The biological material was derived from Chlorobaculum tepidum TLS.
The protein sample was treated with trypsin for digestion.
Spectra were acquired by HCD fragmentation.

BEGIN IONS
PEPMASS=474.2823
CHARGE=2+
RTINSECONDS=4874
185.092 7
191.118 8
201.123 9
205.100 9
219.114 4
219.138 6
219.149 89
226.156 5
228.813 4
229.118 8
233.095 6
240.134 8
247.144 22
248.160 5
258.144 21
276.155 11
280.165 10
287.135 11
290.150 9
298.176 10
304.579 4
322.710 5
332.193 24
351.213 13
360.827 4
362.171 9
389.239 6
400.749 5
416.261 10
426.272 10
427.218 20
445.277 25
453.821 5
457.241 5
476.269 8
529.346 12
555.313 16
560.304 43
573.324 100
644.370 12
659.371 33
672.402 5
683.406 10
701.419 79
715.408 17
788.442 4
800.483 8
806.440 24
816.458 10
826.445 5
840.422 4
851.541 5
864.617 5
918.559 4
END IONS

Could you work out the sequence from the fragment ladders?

Neutral precursor mass: 946.550 Da, from m/z 474.2823 at charge 2+.

In the y series, reading runs from the C-terminus and begins at water plus a proton (19.018):
y2 276.155: +257.137 = a gap that may be E + K, or R + T (this step gives no order)
y3 389.239: +113.084 = L/I
y4 476.269: +87.030 = S
y5 573.324: +97.055 = P
y6 701.419: +128.095 = K
y7 800.483: +99.064 = V
Remainder from the last y ion to MH+: 147.07 = F

From the N-terminus, the b series, with one proton (1.007) as its origin:
b2 247.144: +246.137 = a gap that may be F + V (this step gives no order)
b? 672.402: +425.258 = a gap of unknown composition
Difference between MH+ less water and the last b ion: 257.14 = a gap that may be E + K, or R + T (this step gives no order)

Combined: FVKPSL[257.137 Da]. These steps give only the mass of each gap. L is written for L/I.

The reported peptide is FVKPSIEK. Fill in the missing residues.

257.137: EK, 257.138 by calculation
Its calculated mass is 946.549 Da, and the precursor gives 946.550.

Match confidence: 99%
Annotation:
* 185.092 = PS internal
* 201.123 = SI internal
* 219.149 = a2
* 226.156 = KP internal
* 247.144 = b2
* 258.144 = y2-H2O
* 276.155 = y2
* 280.165 = b5²⁺
* 298.176 = PSI internal
* 351.213 = y6²⁺
* 389.239 = y3
* 400.749 = y7²⁺
* 426.272 = KPSI internal
* 427.218 = PSIE internal
* 476.269 = y4
* 555.313 = y5-H2O
* 573.324 = y5
* 672.402 = b6
* 683.406 = y6-H2O
* 701.419 = y6
* 800.483 = y7